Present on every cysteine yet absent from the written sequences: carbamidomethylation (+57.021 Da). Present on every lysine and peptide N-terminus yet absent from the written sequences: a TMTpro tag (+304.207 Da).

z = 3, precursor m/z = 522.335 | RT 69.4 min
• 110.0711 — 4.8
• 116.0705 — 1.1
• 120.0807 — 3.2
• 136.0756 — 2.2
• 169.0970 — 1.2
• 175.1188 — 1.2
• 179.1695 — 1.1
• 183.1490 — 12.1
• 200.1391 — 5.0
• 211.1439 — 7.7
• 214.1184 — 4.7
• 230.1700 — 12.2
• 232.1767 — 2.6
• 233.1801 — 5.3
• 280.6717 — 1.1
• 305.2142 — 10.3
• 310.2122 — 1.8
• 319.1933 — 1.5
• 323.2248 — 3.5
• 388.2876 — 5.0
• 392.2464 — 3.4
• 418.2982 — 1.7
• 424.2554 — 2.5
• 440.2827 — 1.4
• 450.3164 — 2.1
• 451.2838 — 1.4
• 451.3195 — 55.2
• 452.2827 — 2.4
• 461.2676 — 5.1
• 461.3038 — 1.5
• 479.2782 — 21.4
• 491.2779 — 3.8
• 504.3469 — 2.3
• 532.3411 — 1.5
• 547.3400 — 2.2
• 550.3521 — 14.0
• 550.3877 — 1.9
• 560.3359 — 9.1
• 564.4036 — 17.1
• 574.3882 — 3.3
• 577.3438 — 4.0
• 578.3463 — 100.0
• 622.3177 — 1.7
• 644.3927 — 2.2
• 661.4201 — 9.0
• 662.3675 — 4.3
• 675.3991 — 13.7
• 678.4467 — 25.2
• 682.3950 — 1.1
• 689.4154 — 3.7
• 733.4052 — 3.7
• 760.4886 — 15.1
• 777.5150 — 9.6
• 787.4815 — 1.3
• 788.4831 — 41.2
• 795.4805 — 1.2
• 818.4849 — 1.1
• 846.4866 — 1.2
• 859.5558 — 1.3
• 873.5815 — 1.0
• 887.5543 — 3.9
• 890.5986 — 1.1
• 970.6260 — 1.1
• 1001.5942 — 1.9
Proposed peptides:
#1 SSVPIVNLK: almost certain
Elemental formula: C59[13C]14H127N13[15N]4O19 | Theoretical neutral mass: 1563.9845 Da | Matched intensity: 79% | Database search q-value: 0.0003 | Stretches of unproven order: none
Explained peaks:
• 110.0711 — 4.8 = n/a
• 116.0705 — 1.1 = n/a
• 120.0807 — 3.2 = n/a
• 136.0756 — 2.2 = n/a
• 169.0970 — 1.2 = n/a
• 175.1188 — 1.2 = n/a
• 179.1695 — 1.1 = n/a
• 183.1490 — 12.1 = int PI-28
• 200.1391 — 5.0 = n/a
• 211.1439 — 7.7 = int PI
• 214.1184 — 4.7 = int VN
• 230.1700 — 12.2 = n/a
• 232.1767 — 2.6 = n/a
• 233.1801 — 5.3 = n/a
• 280.6717 — 1.1 = n/a
• 305.2142 — 10.3 = intact tag
• 310.2122 — 1.8 = int VPI
• 319.1933 — 1.5 = n/a
• 323.2248 — 3.5 = n/a
• 388.2876 — 5.0 = n/a
• 392.2464 — 3.4 = b1
• 418.2982 — 1.7 = n/a
• 424.2554 — 2.5 = int PIVN
• 440.2827 — 1.4 = n/a
• 450.3164 — 2.1 = n/a
• 451.2838 — 1.4 = a2
• 451.3195 — 55.2 = y1
• 452.2827 — 2.4 = n/a
• 461.2676 — 5.1 = b2-18
• 461.3038 — 1.5 = n/a
• 479.2782 — 21.4 = b2
• 491.2779 — 3.8 = n/a
• 504.3469 — 2.3 = n/a
• 532.3411 — 1.5 = n/a
• 547.3400 — 2.2 = n/a
• 550.3521 — 14.0 = a3
• 550.3877 — 1.9 = n/a
• 560.3359 — 9.1 = b3-18
• 564.4036 — 17.1 = y2
• 574.3882 — 3.3 = n/a
• 577.3438 — 4.0 = n/a
• 578.3463 — 100.0 = b3
• 622.3177 — 1.7 = n/a
• 644.3927 — 2.2 = n/a
• 661.4201 — 9.0 = y3-17
• 662.3675 — 4.3 = n/a
• 675.3991 — 13.7 = b4
• 678.4467 — 25.2 = y3
• 682.3950 — 1.1 = n/a
• 689.4154 — 3.7 = n/a
• 733.4052 — 3.7 = n/a
• 760.4886 — 15.1 = y4-17
• 777.5150 — 9.6 = y4
• 787.4815 — 1.3 = n/a
• 788.4831 — 41.2 = b5
• 795.4805 — 1.2 = n/a
• 818.4849 — 1.1 = n/a
• 846.4866 — 1.2 = n/a
• 859.5558 — 1.3 = a6
• 873.5815 — 1.0 = n/a
• 887.5543 — 3.9 = b6
• 890.5986 — 1.1 = y5
• 970.6260 — 1.1 = y6-17
• 1001.5942 — 1.9 = b7

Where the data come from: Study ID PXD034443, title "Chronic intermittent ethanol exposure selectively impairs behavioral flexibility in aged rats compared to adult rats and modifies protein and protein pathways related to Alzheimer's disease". The sample was taken from Rattus norvegicus. Experimental condition: material: hippocampus; time: young adult (8 weeks old at start); tmt mix: ethanol gavage and water gavage rats; fraction: 15. Enzymatic digestion was performed using trypsin. Analysis was carried out on Q Exactive HF.